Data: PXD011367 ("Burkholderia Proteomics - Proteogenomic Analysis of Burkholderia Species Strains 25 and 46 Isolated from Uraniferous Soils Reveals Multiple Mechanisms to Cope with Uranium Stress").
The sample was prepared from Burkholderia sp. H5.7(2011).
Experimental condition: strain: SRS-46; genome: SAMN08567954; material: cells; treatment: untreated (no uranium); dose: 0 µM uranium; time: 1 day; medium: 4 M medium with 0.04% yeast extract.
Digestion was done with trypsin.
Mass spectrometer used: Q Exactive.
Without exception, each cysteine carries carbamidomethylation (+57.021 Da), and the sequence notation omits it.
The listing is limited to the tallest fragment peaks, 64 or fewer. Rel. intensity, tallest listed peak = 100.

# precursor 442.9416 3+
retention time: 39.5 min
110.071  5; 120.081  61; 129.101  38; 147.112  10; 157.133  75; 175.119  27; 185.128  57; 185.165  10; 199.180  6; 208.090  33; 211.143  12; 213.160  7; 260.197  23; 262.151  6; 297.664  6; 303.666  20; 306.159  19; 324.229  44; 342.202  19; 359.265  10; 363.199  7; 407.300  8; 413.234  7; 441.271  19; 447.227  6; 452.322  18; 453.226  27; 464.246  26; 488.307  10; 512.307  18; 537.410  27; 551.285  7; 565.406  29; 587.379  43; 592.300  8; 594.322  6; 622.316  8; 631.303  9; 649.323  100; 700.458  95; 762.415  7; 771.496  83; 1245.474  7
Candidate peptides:
- KIPLLIGGATTSR [99%]
Formula: C59H107N17O17
Calculated mass: 1325.8031 Da
Error: -0.1 ppm
Explained intensity: 28%
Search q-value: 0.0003
Precursor neutral mass: 1325.803 Da
Residues the ladder does not order: K1-L4, G8-A9
Marked peaks: 649.32 = y7, 324.23 = int(IPL), 565.41 = b5, 537.41 = a5, 175.12 = y1, 464.25 = y4, 452.32 = b4, 592.30 = y6, 762.42 = y8, 363.20 = y3, 262.15 = y2